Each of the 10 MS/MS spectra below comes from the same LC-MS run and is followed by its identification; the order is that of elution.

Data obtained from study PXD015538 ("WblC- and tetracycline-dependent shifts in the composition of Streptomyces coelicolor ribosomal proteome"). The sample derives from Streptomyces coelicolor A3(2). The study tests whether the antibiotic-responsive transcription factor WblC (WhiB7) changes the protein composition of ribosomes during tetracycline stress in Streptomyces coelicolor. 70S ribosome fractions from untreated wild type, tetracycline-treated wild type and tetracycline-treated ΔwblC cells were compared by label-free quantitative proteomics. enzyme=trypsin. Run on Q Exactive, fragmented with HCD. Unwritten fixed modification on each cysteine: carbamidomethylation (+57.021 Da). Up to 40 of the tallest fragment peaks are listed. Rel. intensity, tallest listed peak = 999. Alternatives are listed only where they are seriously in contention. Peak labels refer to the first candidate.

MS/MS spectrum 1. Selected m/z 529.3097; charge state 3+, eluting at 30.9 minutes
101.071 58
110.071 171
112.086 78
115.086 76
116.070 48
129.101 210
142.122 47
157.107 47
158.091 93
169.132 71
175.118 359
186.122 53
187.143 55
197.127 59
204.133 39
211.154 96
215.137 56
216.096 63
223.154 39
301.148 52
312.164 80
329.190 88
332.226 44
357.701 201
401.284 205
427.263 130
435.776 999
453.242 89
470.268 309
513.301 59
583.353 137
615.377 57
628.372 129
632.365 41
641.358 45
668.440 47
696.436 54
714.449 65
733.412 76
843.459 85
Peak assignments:
| m/z | ion |
|---|---|
| 129.101 | y1-H2O |
| 427.263 | b8^2 |
| 733.412 | y7 |
| 513.301 | b5 |
| 101.071 | immonium Q |
| 186.122 | b2 |
| 301.148 | b3 |
| 641.358 | b6 |
| 332.226 | y3 |
| 632.365 | y6 |
| 204.133 | y2 |
Suggested sequence: KGDLVQVITGKDKGK
Probability: 90%
Other possibilities: nothing close
Cleavages seen: 8 of 14 | From protein: Large ribosomal subunit protein uL24 (rplX, Q9L0C9)

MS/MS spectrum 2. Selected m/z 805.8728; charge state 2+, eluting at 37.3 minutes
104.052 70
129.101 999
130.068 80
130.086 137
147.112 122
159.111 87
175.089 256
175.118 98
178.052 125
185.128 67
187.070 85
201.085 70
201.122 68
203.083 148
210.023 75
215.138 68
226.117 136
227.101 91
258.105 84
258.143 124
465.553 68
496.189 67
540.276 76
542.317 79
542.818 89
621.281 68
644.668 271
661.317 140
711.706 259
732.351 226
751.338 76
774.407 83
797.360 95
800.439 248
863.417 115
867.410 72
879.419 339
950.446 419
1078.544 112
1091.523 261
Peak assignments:
| m/z | ion |
|---|---|
| 950.446 | b9 |
| 879.419 | b8 |
| 175.089 | a2 |
| 732.351 | y5 |
| 203.083 | b2 |
| 661.317 | y4 |
| 1078.544 | y8 |
| 797.360 | precursor-NH3^2 |
| 104.052 | immonium M |
Suggested sequence: MAESNKAFAHYRW
Probability: 90%
Other possibilities: nothing close
Cleavages seen: 4 of 12 | From protein: Small ribosomal subunit protein uS7 (rspG, Q9L0K4)

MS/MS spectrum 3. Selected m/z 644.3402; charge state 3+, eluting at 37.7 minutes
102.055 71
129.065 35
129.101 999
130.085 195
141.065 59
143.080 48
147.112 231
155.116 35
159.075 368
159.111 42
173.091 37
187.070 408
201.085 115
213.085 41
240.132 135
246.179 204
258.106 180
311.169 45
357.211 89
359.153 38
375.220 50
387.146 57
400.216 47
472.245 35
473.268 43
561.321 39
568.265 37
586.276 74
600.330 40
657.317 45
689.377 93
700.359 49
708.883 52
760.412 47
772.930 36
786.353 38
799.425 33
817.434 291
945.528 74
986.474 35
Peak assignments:
| m/z | ion |
|---|---|
| 129.101 | y1-H2O |
| 187.070 | b2 |
| 159.075 | a2 |
| 817.434 | y9 |
| 147.112 | y1 |
| 246.179 | y2 |
| 130.085 | y1-NH3 |
| 258.106 | b3 |
| 201.085 | AE internal |
| 689.377 | y7 |
| 357.211 | y3-H2O |
| 945.528 | y10 |
| 586.276 | b6 |
| 102.055 | immonium E |
| 387.146 | b4 |
| 708.883 | y15^2 |
| 375.220 | y3 |
| 143.080 | AA internal |
| 400.216 | y9-H2O^2 |
| 760.412 | y8 |
| 657.317 | b7 |
| 473.268 | y10^2 |
| 561.321 | y5 |
| 359.153 | a4 |
| 786.353 | b8 |
| 173.091 | AE-CO internal |
| 568.265 | b6-H2O |
| 772.930 | y16^2 |
| 129.065 | GA internal |
| 986.474 | b10 |
| 799.425 | y9-H2O |
Suggested sequence: DAAEKAAESLKGAGASVEVK
Probability: 99%
Other possibilities: nothing close
Cleavages seen: 15 of 19 | From protein: Large ribosomal subunit protein bL12 (rplL, P41102)

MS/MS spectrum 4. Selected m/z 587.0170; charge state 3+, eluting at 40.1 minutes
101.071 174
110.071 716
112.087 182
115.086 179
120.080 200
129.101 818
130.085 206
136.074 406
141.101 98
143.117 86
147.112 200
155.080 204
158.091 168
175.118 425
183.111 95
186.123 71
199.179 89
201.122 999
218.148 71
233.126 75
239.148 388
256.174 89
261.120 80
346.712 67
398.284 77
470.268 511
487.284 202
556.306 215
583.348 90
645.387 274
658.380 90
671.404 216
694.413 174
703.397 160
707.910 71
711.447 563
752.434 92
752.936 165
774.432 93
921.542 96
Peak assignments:
| m/z | ion |
|---|---|
| 110.071 | immonium H |
| 711.447 | y7 |
| 470.268 | b4 |
| 175.118 | y1 |
| 239.148 | b2-NH3 |
| 645.387 | y12^2 |
| 155.080 | PG internal |
| 120.080 | b2-NH3^2 |
| 112.087 | immonium R-NH3 |
| 694.413 | y7-NH3 |
| 158.091 | y1-NH3 |
| 752.936 | y14^2 isotope |
| 752.434 | y14^2 |
| 658.380 | b12^2 |
| 583.348 | b5 |
| 256.174 | b2 |
| 707.910 | b13^2 |
Suggested sequence: VRVDIHTARPGIVIGR
Probability: 90%
Other possibilities: nothing close
Cleavages seen: 7 of 15 | From protein: Small ribosomal subunit protein uS3 (rpsC, Q9L0D4)

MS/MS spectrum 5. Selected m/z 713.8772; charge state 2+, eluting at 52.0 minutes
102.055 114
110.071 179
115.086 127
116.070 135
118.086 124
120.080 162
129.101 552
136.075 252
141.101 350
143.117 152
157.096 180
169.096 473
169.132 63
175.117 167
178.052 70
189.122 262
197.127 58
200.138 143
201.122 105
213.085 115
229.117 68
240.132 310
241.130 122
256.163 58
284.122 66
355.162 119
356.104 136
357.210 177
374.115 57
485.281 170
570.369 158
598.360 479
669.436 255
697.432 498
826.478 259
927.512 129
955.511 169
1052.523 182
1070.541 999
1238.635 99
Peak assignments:
| m/z | ion |
|---|---|
| 1070.541 | b9 |
| 697.432 | b6 |
| 598.360 | b5 |
| 169.096 | PA internal |
| 141.101 | PA-CO internal |
| 240.132 | PAA internal |
| 189.122 | y2 |
| 826.478 | b7 |
| 669.436 | a6 |
| 1052.523 | b9-H2O |
| 357.210 | y4 |
| 485.281 | b4 |
| 955.511 | b8 |
| 570.369 | a5 |
| 356.104 | EED-H2O internal |
| 118.086 | y1 |
| 241.130 | b2-NH3 |
| 355.162 | DPAA internal |
| 213.085 | DP internal |
| 102.055 | immonium E |
| 201.122 | VE-CO internal |
| 1238.635 | b11 |
| 229.117 | VE internal |
| 284.122 | DPA internal |
| 374.115 | EED internal |
Suggested sequence: TRNLLVEEDPAAV
Probability: 99%
Other possibilities: nothing close
Cleavages seen: 8 of 12 | From protein: Large ribosomal subunit protein uL1 (rplA, P48950)

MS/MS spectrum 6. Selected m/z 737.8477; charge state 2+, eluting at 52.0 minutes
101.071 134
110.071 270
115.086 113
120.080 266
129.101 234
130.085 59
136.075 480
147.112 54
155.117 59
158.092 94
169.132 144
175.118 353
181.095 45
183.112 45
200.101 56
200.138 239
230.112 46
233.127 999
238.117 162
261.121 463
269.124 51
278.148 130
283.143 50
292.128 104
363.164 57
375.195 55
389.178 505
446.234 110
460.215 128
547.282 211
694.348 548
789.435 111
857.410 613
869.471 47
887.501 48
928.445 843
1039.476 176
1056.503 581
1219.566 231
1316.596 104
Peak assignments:
| m/z | ion |
|---|---|
| 233.127 | PY-CO internal |
| 928.445 | y8 |
| 857.410 | y7 |
| 1056.503 | y9 |
| 694.348 | y6 |
| 389.178 | PYQ internal |
| 136.075 | immonium Y |
| 261.121 | PY internal |
| 175.118 | y1 |
| 120.080 | immonium F |
| 1219.566 | y10 |
| 547.282 | y5 |
| 1039.476 | y9-NH3 |
| 238.117 | b3-H2O |
| 101.071 | immonium Q |
| 460.215 | PYQA internal |
| 446.234 | y4 |
| 292.128 | YQ internal |
| 158.092 | y1-NH3 |
| 363.164 | YQA internal |
| 200.101 | QA internal |
| 375.195 | y3 |
Suggested sequence: GTPYQAYFTAAER
Probability: 99%
Other possibilities: nothing close
Cleavages seen: 9 of 12 | From protein: FAD-dependent oxidoreductase (SCO5857, O50531)

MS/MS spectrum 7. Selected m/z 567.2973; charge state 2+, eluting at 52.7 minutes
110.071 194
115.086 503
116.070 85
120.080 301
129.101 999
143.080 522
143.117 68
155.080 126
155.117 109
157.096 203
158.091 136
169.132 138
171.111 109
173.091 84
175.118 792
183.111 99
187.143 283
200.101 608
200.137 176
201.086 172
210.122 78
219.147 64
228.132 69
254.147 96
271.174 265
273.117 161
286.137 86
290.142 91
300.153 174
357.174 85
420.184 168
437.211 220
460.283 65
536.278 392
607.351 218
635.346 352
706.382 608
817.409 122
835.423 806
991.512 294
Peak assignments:
| m/z | ion |
|---|---|
| 129.101 | GV-CO internal |
| 835.423 | y7 |
| 175.118 | y1 |
| 200.101 | b3 |
| 706.382 | y6 |
| 143.080 | b2 |
| 115.086 | a2 |
| 536.278 | y4 |
| 635.346 | y5 |
| 120.080 | immonium F |
| 991.512 | y9 |
| 437.211 | y3 |
| 157.096 | GV internal |
| 300.153 | VEA internal |
| 201.086 | EA internal |
| 420.184 | y3-NH3 |
| 273.117 | y2-NH3 |
| 158.091 | y1-NH3 |
| 817.409 | y7-H2O |
| 171.111 | AV internal |
| 290.142 | y2 |
| 286.137 | GVE internal |
| 357.174 | AGVE internal |
| 173.091 | EA-CO internal |
| 228.132 | AGV internal |
| 143.117 | AV-CO internal |
Suggested sequence: AAGVEAVVFDR
Probability: 99%
Other possibilities: nothing close
Cleavages seen: 9 of 10 | From protein: Large ribosomal subunit protein uL18 (rplR, P46788)

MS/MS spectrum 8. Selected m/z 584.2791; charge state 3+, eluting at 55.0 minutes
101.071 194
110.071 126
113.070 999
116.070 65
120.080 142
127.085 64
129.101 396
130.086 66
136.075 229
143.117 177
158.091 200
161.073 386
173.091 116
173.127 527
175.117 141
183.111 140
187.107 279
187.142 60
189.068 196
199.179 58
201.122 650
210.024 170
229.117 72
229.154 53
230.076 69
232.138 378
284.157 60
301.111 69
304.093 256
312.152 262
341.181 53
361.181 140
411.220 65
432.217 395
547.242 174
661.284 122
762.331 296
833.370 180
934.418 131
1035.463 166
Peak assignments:
| m/z | ion |
|---|---|
| 432.217 | y4 |
| 161.073 | a2 |
| 232.138 | y2 |
| 762.331 | y7 |
| 304.093 | b3 |
| 158.091 | y1-NH3 |
| 189.068 | b2 |
| 833.370 | y8 |
| 547.242 | y5 |
| 1035.463 | y10 |
| 175.117 | y1 |
| 361.181 | y3 |
| 934.418 | y9 |
| 661.284 | y6 |
| 301.111 | NDA internal |
Suggested sequence: GMDITVVTTATNDAEGR
Probability: 99%
Other possibilities: nothing close
Cleavages seen: 12 of 16 | From protein: Large ribosomal subunit protein uL5 (rplE, Q9L0C8)

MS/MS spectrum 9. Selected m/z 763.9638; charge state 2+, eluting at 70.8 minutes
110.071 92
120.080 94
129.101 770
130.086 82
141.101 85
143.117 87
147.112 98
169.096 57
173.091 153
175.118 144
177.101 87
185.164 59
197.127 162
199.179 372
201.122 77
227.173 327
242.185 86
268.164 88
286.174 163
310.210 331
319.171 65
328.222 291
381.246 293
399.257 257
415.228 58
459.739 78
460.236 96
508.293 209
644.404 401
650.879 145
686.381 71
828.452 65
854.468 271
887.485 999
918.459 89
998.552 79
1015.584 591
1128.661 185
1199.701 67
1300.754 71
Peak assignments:
| m/z | ion |
|---|---|
| 887.485 | y9 |
| 1015.584 | y10 |
| 644.404 | y6 |
| 199.179 | a2 |
| 310.210 | b3-H2O |
| 227.173 | b2 |
| 381.246 | b4-H2O |
| 328.222 | b3 |
| 399.257 | b4 |
| 508.293 | y10^2 |
| 1128.661 | y11 |
| 286.174 | LTA internal |
| 173.091 | TA internal |
| 650.879 | y13^2 |
| 175.118 | y1 |
| 268.164 | LTA-H2O internal |
| 242.185 | LK internal |
| 998.552 | y10-NH3 |
| 1300.754 | y13 |
| 1199.701 | y12 |
| 319.171 | y3 |
| 415.228 | y4-NH3 |
Suggested sequence: LLTALKGADLVLGSR
Probability: 99%
Other possibilities: nothing close
Cleavages seen: 8 of 14 | From protein: Glycosyl transferase (SCO1423, Q9RKY2)

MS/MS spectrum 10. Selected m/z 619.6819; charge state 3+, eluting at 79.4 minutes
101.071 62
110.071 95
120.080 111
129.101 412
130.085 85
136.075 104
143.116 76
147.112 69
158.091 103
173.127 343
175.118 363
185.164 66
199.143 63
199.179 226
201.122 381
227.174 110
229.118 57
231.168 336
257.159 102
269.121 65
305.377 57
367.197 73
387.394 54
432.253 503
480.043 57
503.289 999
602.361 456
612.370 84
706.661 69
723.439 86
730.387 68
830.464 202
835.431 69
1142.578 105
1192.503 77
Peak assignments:
| m/z | ion |
|---|---|
| 503.289 | y5 |
| 432.253 | y4 |
| 602.361 | y6 |
| 201.122 | TV internal |
| 175.118 | y1 |
| 173.127 | TV-CO internal |
| 199.179 | a2 |
| 830.464 | y8 |
| 227.174 | b2 |
| 158.091 | y1-NH3 |
| 257.159 | y2-NH3 |
| 612.370 | b6 |
| 101.071 | immonium Q |
| 229.118 | DL internal |
Suggested sequence: LLGTQVSGTAVDLVAGTVR
Probability: 90%
Other possibilities: nothing close
Cleavages seen: 7 of 18 | From protein: ATP synthase subunit delta (atpH, Q9K4D6)